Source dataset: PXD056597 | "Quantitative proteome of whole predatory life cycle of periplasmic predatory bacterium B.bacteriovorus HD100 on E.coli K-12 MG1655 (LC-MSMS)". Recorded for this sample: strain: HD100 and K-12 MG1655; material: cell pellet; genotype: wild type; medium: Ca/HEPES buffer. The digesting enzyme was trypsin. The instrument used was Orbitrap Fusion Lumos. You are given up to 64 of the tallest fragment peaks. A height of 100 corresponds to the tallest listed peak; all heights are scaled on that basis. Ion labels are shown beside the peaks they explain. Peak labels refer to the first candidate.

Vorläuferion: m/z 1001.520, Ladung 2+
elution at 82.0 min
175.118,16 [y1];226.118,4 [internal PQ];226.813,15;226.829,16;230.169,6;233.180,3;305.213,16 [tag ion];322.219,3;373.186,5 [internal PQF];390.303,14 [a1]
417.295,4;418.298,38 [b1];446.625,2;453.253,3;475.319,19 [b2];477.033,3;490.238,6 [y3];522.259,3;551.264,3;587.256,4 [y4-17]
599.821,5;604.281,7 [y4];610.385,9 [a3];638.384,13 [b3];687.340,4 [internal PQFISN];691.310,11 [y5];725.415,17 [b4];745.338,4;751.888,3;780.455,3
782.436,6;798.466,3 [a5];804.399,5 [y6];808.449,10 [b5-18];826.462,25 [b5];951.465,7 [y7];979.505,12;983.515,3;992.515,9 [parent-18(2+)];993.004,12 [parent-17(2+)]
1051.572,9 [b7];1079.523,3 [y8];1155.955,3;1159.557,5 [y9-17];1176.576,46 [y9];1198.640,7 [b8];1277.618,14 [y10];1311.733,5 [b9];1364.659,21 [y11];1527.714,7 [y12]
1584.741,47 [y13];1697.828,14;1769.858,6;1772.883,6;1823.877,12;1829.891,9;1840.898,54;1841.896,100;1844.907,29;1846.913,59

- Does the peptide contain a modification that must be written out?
  Yes. To be listed: a TMTpro tag on the N-terminus.

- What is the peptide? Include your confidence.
  [TMTpro]-LGYSTPQFISNWER
How sure: 99%